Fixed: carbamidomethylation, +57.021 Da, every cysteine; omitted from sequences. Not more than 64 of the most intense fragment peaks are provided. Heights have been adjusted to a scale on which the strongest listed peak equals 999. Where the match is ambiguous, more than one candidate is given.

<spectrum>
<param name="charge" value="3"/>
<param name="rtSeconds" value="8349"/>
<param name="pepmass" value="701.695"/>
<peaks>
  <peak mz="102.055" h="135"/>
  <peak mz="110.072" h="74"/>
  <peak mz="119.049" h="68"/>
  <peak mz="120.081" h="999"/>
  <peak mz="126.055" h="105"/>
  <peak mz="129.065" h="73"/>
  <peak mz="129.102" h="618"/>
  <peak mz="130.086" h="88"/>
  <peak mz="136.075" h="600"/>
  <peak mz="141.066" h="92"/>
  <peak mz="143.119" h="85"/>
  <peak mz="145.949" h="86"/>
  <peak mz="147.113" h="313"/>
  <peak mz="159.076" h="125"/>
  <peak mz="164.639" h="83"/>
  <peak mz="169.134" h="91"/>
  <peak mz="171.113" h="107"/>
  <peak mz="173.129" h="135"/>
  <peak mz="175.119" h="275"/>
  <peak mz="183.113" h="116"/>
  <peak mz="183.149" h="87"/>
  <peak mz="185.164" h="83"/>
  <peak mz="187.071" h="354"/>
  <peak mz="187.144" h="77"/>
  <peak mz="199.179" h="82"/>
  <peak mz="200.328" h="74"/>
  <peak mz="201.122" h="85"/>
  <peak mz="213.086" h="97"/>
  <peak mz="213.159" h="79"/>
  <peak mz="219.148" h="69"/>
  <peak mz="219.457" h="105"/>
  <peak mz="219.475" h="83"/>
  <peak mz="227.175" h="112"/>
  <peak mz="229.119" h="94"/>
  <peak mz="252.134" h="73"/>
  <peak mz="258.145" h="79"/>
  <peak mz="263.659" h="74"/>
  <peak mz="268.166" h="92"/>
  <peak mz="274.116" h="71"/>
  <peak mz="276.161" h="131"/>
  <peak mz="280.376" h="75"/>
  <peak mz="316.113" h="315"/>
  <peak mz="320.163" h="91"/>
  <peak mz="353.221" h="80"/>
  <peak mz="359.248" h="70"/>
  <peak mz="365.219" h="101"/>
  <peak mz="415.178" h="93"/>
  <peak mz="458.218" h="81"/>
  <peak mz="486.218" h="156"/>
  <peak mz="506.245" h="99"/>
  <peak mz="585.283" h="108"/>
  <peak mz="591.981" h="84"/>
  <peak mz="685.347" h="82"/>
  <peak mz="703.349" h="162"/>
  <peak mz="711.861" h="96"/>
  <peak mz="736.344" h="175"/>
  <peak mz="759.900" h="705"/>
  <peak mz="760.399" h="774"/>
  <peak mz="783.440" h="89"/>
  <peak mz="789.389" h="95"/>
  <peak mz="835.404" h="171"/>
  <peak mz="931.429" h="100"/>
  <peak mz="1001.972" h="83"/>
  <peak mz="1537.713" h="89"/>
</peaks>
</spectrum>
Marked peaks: 147.113 (y1 +K) | 506.245 (y4 +TEE) | 736.344 (y6 +MV) | 759.900 (y14++) | 187.071 (b2 +GE) | 316.113 (b3 +E) | 415.178 (b4 +V) | 486.218 (b5 +A) | 585.283 (b6 +V) | 129.102 (y1-H2O) | 130.086 (y1-NH3) | 258.145 (y2-H2O) | 159.076 (a2) | 252.134 (PPG internal) | 268.166 (AVP internal) | 365.219 (AVPP internal) | 102.055 (Imm-E) | 136.075 (Imm-Y) | 760.399 (y14++ isotope)
Peptide: GEEVAVPPGLVGYVMVTEEK - probable, 90%
Modifications: none
Molecular formula: C94H151N21O31S
Monoisotopic mass: 2102.0606 Da
Intensity explained: 49%
From protein: Ribonuclease H2 subunit C (RNASEH2C, Q8TDP1)
Species: Homo sapiens
Precursor neutral mass: 2102.063 Da
Order not shown by the fragments: G1-E2, P7-V14, M15-V16, T17-E19

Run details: The sample originates from Homo sapiens. The sample: strain: primary erythroid progenitor (CFU-E) cells; material: whole cell lysate; clinical group: healthy donor; treatment: unstimulated, growth factor deprived; method: label-free LC-MS/MS, Q Exactive. The digestion used trypsin. Tandem mass spectra were obtained by HCD.